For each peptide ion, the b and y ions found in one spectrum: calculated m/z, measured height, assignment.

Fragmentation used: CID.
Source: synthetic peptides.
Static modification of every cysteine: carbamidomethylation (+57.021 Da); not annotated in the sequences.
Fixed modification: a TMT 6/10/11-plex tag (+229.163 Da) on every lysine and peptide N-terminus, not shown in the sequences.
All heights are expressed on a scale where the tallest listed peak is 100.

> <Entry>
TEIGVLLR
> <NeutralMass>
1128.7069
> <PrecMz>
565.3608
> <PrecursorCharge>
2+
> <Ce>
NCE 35
| m/e | INTENSITY | label |
| :-: | :-: | :-: |
| 175.119 | 29 | y1+ |
| 288.203 | 5 | y2+ |
| 331.218 | 14 | b1+ |
| 401.287 | 6 | y3+ |
| 460.260 | 72 | b2+ |
| 500.355 | 4 | y4+ |
| 557.377 | 22 | y5+ |
| 573.345 | 11 | b3+ |
| 630.366 | 26 | b4+ |
| 670.461 | 67 | y6+ |
| 729.434 | 91 | b5+ |
| 799.504 | 27 | y7+ |
| 842.518 | 100 | b6+ |
| 955.603 | 61 | b7+ |

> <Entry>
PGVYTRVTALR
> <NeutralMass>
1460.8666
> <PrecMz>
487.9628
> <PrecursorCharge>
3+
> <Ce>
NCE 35
| m/e | INTENSITY | label |
| :-: | :-: | :-: |
| 175.119 | 14 | y1+ |
| 230.648 | 14 | y4++ |
| 288.203 | 2 | y2+ |
| 358.232 | 2 | y6++ |
| 359.240 | 8 | y3+ |
| 384.244 | 10 | b2+ |
| 408.756 | 3 | y7++ |
| 452.266 | 18 | b6++ |
| 460.288 | 28 | y4+ |
| 483.313 | 5 | b3+ |
| 501.800 | 1 | b7++ |
| 539.822 | 1 | y9++ |
| 552.324 | 16 | b8++ |
| 559.356 | 30 | y5+ |
| 568.333 | 8 | y10++ |
| 587.843 | 69 | b9++ |
| 644.385 | 100 | b10++ |
| 646.376 | 20 | b4+ |
| 747.424 | 4 | b5+ |
| 1174.678 | 2 | b9+ |

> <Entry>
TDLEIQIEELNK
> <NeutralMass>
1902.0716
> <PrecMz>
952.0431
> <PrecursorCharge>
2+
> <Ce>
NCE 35
| m/e | INTENSITY | label |
| :-: | :-: | :-: |
| 331.218 | 37 | b1+ |
| 376.276 | 100 | y1+ |
| 446.245 | 59 | b2+ |
| 490.319 | 19 | y2+ |
| 559.329 | 15 | b3+ |
| 603.403 | 33 | y3+ |
| 688.371 | 74 | b4+ |
| 732.445 | 33 | y4+ |
| 801.456 | 37 | b5+ |
| 861.488 | 44 | y5+ |
| 929.514 | 85 | b6+ |
| 974.572 | 30 | y6+ |
| 1042.598 | 30 | b7+ |
| 1102.631 | 26 | y7+ |
| 1171.641 | 26 | b8+ |
| 1215.715 | 33 | y8+ |
| 1300.683 | 30 | b9+ |
| 1344.757 | 19 | y9+ |
| 1413.767 | 22 | b10+ |
| 1457.841 | 41 | y10+ |
| 1527.810 | 52 | b11+ |
| 1572.868 | 7 | y11+ |

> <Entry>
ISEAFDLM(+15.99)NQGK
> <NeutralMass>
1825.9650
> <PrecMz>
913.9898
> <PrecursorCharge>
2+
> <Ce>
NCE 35
| m/e | INTENSITY | label |
| :-: | :-: | :-: |
| 343.254 | 13 | b1+ |
| 376.276 | 8 | y1+ |
| 430.286 | 8 | b2+ |
| 433.297 | 16 | y2+ |
| 559.329 | 29 | b3+ |
| 561.356 | 9 | y3+ |
| 630.366 | 22 | b4+ |
| 675.399 | 18 | y4+ |
| 742.866 | 1 | y11++ |
| 777.434 | 21 | b5+ |
| 822.434 | 12 | y5+ |
| 892.461 | 100 | b6+ |
| 935.518 | 42 | y6+ |
| 1005.545 | 21 | b7+ |
| 1050.545 | 13 | y7+ |
| 1152.581 | 8 | b8+ |
| 1197.614 | 14 | y8+ |
| 1266.624 | 5 | b9+ |
| 1268.651 | 17 | y9+ |
| 1394.682 | 7 | b10+ |
| 1397.693 | 4 | y10+ |
| 1451.704 | 4 | b11+ |
| 1484.725 | 18 | y11+ |

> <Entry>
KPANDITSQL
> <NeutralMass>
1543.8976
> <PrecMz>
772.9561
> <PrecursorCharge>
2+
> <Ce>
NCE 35
| m/e | INTENSITY | label |
| :-: | :-: | :-: |
| 260.160 | 1 | y2+ |
| 347.193 | 1 | y3+ |
| 448.240 | 2 | y4+ |
| 492.798 | 61 | b5++ |
| 549.340 | 18 | b6++ |
| 561.324 | 3 | y5+ |
| 587.428 | 48 | b1+ |
| 599.863 | 43 | b7++ |
| 643.379 | 32 | b8++ |
| 676.351 | 4 | y6+ |
| 684.481 | 9 | b2+ |
| 707.409 | 100 | b9++ |
| 755.518 | 19 | b3+ |
| 869.561 | 2 | b4+ |
| 958.484 | 22 | y9+ |
| 984.588 | 11 | b5+ |
| 1097.672 | 13 | b6+ |
| 1198.720 | 7 | b7+ |
| 1285.752 | 4 | b8+ |